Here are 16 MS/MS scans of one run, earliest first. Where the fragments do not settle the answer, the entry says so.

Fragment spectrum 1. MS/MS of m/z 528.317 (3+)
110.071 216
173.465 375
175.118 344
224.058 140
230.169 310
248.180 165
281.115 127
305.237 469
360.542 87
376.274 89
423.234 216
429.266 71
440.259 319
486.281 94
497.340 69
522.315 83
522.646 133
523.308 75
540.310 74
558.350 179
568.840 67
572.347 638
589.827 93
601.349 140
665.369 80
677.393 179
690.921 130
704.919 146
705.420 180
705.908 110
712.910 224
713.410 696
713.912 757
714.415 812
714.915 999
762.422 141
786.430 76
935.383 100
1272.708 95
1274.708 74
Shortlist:
1. [TMT6plex]-GAATAANK[TMT6plex]PPAR (90%)
Interpreted peaks: 572.347 b8²⁺, 175.118 y1, 440.259 y4, 230.169 cleaved tag, 423.234 y4-NH3, 705.420 b11²⁺+i, 704.919 b11²⁺, 601.349 b5, 522.646 prec-NH3³⁺, 522.315 prec-H2O³⁺, 786.430 b7, 429.266 b3, 568.840 y9-H2O²⁺

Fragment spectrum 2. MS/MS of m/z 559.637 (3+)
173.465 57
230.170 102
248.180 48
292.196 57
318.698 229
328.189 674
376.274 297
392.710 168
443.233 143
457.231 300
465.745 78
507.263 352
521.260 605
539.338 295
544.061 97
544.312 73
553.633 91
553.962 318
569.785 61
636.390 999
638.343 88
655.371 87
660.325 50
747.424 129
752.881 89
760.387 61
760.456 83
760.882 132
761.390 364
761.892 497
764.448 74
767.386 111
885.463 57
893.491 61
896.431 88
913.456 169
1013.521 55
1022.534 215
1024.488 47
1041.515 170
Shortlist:
1. [TMT6plex]-RGPDEEQPYK[TMT6plex] (99%)
Interpreted peaks: 636.390 y3, 328.189 b4²⁺, 521.260 b7²⁺, 553.962 prec-NH3³⁺, 457.231 b6²⁺, 376.274 y1, 539.338 y2, 318.698 y3²⁺, 1022.534 y6, 1041.515 b7, 913.456 b6, 392.710 b5²⁺, 747.424 y4-NH3, 767.386 b5-NH3, 230.170 cleaved tag, 553.633 prec-H2O³⁺, 638.343 b4-NH3, 896.431 b6-NH3, 655.371 b4, 764.448 y4, 893.491 y5, 569.785 b8²⁺, 885.463 a6, 1013.521 a7, 1024.488 b7-NH3

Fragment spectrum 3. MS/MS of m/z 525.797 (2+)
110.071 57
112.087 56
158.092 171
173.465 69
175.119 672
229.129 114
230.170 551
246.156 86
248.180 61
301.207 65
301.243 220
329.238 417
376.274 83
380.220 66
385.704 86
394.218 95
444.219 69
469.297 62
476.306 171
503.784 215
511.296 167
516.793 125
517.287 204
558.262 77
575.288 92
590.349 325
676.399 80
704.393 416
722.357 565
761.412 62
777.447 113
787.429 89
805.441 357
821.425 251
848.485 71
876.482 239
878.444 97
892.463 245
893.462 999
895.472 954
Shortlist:
1. [TMT6plex]-VFNNTAR (99%)
Interpreted peaks: 175.119 y1, 722.357 y6, 230.170 cleaved tag, 329.238 b1, 704.393 b4, 805.441 b5, 590.349 b3, 876.482 b6, 301.243 a1, 517.287 prec-NH3²⁺, 158.092 y1-NH3, 476.306 b2, 516.793 prec-H2O²⁺, 229.129 y2-NH3, 777.447 a5, 575.288 y5, 787.429 b5-H2O, 246.156 y2, 676.399 a4, 558.262 y5-NH3, 848.485 a6, 444.219 y4-NH3, 112.087 R-NH3 immonium

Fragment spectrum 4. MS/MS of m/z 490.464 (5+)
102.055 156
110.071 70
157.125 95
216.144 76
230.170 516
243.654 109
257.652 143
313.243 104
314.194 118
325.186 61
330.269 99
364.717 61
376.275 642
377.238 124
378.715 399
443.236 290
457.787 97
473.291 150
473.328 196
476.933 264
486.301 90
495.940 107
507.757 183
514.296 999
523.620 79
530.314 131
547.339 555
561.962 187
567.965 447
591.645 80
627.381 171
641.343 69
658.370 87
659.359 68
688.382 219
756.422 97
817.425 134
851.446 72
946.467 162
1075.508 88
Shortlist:
1. [TMT6plex]-FHIEEEGK[TMT6plex]GTDAEGNK[TMT6plex] (99%)
Interpreted peaks: 514.296 b2, 376.275 y1, 547.339 y3, 230.170 cleaved tag, 567.965 b11³⁺, 378.715 b4²⁺, 443.236 b5²⁺, 476.933 b8³⁺, 507.757 b6²⁺, 627.381 b3, 946.467 y7-NH3, 102.055 E immonium, 473.291 y2-NH3, 257.652 b2²⁺, 530.314 y3-NH3, 377.238 b1, 314.194 b3²⁺, 495.940 b9³⁺, 756.422 b4, 486.301 a2, 658.370 y4-H2O, 591.645 b12³⁺, 851.446 b11²⁺, 110.071 H immonium, 659.359 y4-NH3

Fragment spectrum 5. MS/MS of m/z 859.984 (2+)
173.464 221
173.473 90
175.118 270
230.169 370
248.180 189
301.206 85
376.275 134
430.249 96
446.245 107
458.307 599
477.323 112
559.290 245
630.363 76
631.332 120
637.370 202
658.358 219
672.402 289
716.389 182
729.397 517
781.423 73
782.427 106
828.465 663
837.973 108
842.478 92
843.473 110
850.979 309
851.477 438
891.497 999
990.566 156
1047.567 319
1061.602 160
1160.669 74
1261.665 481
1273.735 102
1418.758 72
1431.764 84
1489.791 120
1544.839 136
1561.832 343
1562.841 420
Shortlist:
1. [TMT6plex]-AEEVAVPSTETK[TMT6plex] (90%)
Interpreted peaks: 891.497 y6, 828.465 b6, 729.397 b5, 851.477 prec-H2O²⁺+i, 230.169 cleaved tag, 850.979 prec-H2O²⁺, 559.290 b3, 658.358 b4, 1061.602 y8, 990.566 y7, 376.275 y1, 477.323 y2, 430.249 b2, 301.206 b1, 630.363 a4, 1160.669 y9, 1418.758 y11
Probable second peptide in the scan: [TMT6plex]-TDEK[TMT6plex]DVDAVIR, charge 2, m/z 859.99; its peaks: 175.118 y1, 446.245 b2, 458.307 y4, 672.402 y6, 1047.567 b5, 1261.665 b7, 1273.735 y9, 1431.764 b9

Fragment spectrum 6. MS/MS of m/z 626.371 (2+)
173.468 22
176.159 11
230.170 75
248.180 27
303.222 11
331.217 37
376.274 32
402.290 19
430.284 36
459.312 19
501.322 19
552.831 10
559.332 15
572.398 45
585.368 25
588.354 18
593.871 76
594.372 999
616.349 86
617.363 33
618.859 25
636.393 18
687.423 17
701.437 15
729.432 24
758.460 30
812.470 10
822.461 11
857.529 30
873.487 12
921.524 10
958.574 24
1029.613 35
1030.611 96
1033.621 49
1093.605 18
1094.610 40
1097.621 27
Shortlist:
1. [TMT6plex]-TVADLM[Oxidation]K[TMT6plex] (99%)
Interpreted peaks: 594.372 prec-CH4SO²⁺, 616.349 b4, 230.170 cleaved tag, 572.398 y3-CH4SO, 331.217 b1, 430.284 b2, 617.363 prec-H2O²⁺, 376.274 y1, 857.529 y6-CH4SO, 758.460 y5-CH4SO, 729.432 b5, 501.322 b3, 459.312 y2-CH4SO, 402.290 a2, 636.393 y3, 588.354 a4, 687.423 y4-CH4SO, 701.437 a5, 822.461 y5, 303.222 a1, 812.470 b6-CH4SO, 921.524 y6

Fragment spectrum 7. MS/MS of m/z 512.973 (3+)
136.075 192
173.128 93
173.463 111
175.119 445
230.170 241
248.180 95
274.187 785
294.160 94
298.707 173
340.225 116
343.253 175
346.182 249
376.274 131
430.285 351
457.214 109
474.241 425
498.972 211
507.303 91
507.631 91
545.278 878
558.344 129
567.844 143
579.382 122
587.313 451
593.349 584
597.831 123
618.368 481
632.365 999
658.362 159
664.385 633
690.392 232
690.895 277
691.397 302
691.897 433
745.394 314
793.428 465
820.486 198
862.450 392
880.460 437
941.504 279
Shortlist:
1. [TMT6plex]-LPRPSGIPSEVR (99%)
Interpreted peaks: 632.365 b10²⁺, 274.187 y2, 587.313 y5, 175.119 y1, 941.504 y9, 230.170 cleaved tag, 820.486 b6-NH3, 343.253 b1, 298.707 b3²⁺, 567.844 b9²⁺, 597.831 y11²⁺, 579.382 b3-NH3, 294.160 y5²⁺

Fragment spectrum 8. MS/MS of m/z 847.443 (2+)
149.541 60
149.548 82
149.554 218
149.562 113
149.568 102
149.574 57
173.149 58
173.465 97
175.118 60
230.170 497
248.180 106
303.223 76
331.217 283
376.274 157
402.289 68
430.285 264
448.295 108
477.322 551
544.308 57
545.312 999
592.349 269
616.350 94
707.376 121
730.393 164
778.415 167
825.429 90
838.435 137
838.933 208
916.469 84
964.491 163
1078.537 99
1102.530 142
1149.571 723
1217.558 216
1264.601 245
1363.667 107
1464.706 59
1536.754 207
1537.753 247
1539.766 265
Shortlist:
1. [TMT6plex]-TVEGVEYGEVQVR (90%)
Interpreted peaks: 230.170 cleaved tag, 331.217 b1, 430.285 b2, 1264.601 y11, 838.933 prec-NH3²⁺, 838.435 prec-H2O²⁺, 1363.667 y12, 1078.537 y9, 616.350 b4, 303.223 a1, 402.289 a2, 175.118 y1

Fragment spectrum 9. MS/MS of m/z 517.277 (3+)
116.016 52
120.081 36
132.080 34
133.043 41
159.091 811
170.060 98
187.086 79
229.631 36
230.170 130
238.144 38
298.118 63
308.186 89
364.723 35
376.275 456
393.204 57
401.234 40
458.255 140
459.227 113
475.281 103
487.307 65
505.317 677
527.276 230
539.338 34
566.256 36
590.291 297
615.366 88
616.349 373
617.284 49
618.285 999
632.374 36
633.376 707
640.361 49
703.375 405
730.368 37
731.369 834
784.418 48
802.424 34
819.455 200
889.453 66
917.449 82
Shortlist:
1. [TMT6plex]-GGGGC[Carbamidomethyl]LWQEK[TMT6plex] (99%)
Interpreted peaks: 618.285 b5, 731.369 b6, 159.091 W immonium, 633.376 y3, 505.317 y2, 376.275 y1, 703.375 a6, 616.349 y3-NH3, 590.291 a5, 819.455 y4, 458.255 b4, 230.170 cleaved tag, 308.186 y3-H2O²⁺, 615.366 y3-H2O, 917.449 b7, 889.453 a7, 487.307 y2-H2O, 133.043 C(cam) immonium, 401.234 b3, 802.424 y4-NH3

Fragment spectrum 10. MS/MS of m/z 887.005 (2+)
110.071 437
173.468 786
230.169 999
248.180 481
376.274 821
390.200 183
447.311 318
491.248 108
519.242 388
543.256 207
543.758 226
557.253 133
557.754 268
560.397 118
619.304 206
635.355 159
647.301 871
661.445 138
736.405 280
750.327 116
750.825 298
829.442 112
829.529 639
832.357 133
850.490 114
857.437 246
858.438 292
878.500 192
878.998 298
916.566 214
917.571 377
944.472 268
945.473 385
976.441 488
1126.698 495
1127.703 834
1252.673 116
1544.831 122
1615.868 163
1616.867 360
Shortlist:
1. [TMT6plex]-C[Carbamidomethyl]EQPLSPATLAK[TMT6plex] (99%)
Interpreted peaks: 230.169 cleaved tag, 647.301 b3, 376.274 y1, 829.529 y6, 1126.698 y9, 519.242 b2, 447.311 y2, 944.472 b6, 857.437 b5, 916.566 y7, 619.304 a3, 390.200 b1, 661.445 y4, 560.397 y3, 829.442 a5, 491.248 a2

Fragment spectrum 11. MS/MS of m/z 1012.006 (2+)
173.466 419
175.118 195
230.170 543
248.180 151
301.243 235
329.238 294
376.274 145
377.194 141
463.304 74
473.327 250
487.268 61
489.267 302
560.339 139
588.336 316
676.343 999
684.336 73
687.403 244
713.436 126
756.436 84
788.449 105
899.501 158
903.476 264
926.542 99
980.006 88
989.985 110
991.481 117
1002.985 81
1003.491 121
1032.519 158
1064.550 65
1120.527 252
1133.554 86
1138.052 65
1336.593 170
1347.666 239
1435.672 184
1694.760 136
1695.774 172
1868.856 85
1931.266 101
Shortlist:
1. [TMT6plex]-VC[Carbamidomethyl]VVTDETVDGLEAMR (99%)
Interpreted peaks: 676.343 y6, 230.170 cleaved tag, 588.336 b3, 489.267 b2, 329.238 b1, 903.476 b6, 1120.527 y10, 687.403 b4, 1347.666 b10, 301.243 a1, 175.118 y1, 1435.672 y13, 1695.774 y15+i, 1336.593 y12, 1032.519 b7, 377.194 y3, 560.339 a3, 1694.760 y15, 1003.491 prec-NH3²⁺, 991.481 y9, 788.449 b5, 1133.554 b8

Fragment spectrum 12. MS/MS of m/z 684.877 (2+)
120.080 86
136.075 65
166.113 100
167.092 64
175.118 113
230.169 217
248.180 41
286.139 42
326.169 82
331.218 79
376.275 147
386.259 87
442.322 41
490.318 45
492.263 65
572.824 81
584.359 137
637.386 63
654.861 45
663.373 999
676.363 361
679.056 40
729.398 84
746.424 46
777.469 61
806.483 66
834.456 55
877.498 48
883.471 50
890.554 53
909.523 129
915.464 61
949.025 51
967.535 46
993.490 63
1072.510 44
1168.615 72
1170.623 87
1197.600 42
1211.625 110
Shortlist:
1. [TMT6plex]-FDWSLDK[TMT6plex] (80%)
Interpreted peaks: 676.363 prec-NH3²⁺, 230.169 cleaved tag, 376.275 y1, 120.080 F immonium, 492.263 b2, 993.490 b6, 877.498 y5

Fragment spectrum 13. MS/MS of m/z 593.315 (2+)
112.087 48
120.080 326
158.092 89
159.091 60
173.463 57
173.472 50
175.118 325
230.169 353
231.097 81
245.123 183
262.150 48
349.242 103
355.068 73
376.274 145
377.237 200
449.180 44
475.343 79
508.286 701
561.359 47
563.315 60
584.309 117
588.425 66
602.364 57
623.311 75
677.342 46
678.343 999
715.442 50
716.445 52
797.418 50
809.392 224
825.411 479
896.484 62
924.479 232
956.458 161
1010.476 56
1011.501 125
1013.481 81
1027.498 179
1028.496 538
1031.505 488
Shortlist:
1. [TMT6plex]-FWDFVSR (99%)
Interpreted peaks: 678.343 b3, 508.286 y4, 825.411 b4, 230.169 cleaved tag, 120.080 F immonium, 175.118 y1, 924.479 b5, 809.392 y6, 377.237 b1, 245.123 y2-NH3, 584.309 prec-H2O²⁺, 349.242 a1, 158.092 y1-NH3, 623.311 y5, 896.484 a5, 159.091 W immonium, 563.315 b2, 797.418 a4, 262.150 y2, 112.087 R-NH3 immonium, 449.180 internal WDF

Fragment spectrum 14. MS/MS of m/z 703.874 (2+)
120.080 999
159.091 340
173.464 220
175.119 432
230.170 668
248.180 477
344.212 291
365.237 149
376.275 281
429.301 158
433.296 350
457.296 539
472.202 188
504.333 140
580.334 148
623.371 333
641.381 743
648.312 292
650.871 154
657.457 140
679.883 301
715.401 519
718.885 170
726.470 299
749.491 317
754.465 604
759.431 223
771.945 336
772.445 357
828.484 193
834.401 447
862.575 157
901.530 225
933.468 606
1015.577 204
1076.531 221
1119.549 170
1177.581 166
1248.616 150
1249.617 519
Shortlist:
1. [TMT6plex]-TGMEWVWLR (99%)
Interpreted peaks: 230.170 cleaved tag, 933.468 b6, 834.401 b5, 175.119 y1, 159.091 W immonium, 759.431 y5, 1076.531 y8, 1119.549 b7

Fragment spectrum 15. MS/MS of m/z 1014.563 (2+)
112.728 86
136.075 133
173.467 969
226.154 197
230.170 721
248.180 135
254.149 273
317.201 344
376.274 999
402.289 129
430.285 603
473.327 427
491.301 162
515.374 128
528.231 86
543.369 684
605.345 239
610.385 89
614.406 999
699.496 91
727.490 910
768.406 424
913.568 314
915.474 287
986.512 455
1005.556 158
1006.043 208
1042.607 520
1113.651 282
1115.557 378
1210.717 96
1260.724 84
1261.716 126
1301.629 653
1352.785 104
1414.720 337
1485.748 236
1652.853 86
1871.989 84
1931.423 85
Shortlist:
1. [TMT6plex]-SLLALWEAFYNDK[TMT6plex] (99%)
Interpreted peaks: 376.274 y1, 614.406 b4, 727.490 b5, 230.170 cleaved tag, 543.369 b3, 1301.629 y8, 430.285 b2, 1042.607 b7, 986.512 y6, 768.406 y4, 1115.557 y7, 317.201 b1, 1414.720 y9, 913.568 b6, 915.474 y5, 1113.651 b8, 605.345 y3, 1485.748 y10, 1006.043 prec-NH3²⁺, 491.301 y2, 1005.556 prec-H2O²⁺, 136.075 Y immonium, 402.289 a2, 515.374 a3, 699.496 a5, 1652.853 b12, 1260.724 b9

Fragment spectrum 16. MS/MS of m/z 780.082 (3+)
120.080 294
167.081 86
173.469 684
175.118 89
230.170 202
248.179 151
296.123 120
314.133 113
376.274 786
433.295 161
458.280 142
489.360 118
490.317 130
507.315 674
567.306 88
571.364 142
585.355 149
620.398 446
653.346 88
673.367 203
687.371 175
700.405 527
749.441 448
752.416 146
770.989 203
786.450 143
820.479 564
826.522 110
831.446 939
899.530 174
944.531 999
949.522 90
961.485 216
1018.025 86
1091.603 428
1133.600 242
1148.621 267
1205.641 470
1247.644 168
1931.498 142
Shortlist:
1. [TMT6plex]-DILEMLFGGPSEAELMK[TMT6plex] (99%)
Interpreted peaks: 944.531 b6, 831.446 b5, 376.274 y1, 507.315 y2, 820.479 y5, 700.405 b4, 1205.641 b9, 749.441 y4, 620.398 y3, 1091.603 b7, 120.080 F immonium, 1148.621 b8, 1133.600 y8, 230.170 cleaved tag, 1247.644 y10, 458.280 b2, 571.364 b3, 296.123 internal PSE-H2O, 314.133 internal PSE, 949.522 y6, 567.306 y8²⁺

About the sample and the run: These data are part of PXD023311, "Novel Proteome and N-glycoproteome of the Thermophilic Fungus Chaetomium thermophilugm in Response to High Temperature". The sample was prepared from Thermochaetoides thermophila. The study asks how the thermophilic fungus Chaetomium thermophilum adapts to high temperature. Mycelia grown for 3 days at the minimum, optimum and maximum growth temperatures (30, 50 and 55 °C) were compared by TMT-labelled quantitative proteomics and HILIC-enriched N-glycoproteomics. Mycelium ground in liquid nitrogen, phenol extraction, trypsin digestion, TMT-10plex labelling, high-pH reversed-phase fractionation; HILIC glycopeptide enrichment with PNGase F deglycosylation; nanoLC-MS/MS data-dependent acquisition on Orbitrap. Sample conditions: strain: CGMCC 3.17990; material: mycelium; medium: CCM medium; time: 3 days growth; temperature: 30, 50 and 55 °C mixed in one TMT set; fraction: 6. The digest was prepared with trypsin. Spectra were acquired by HCD fragmentation; the instrument was Q Exactive Plus.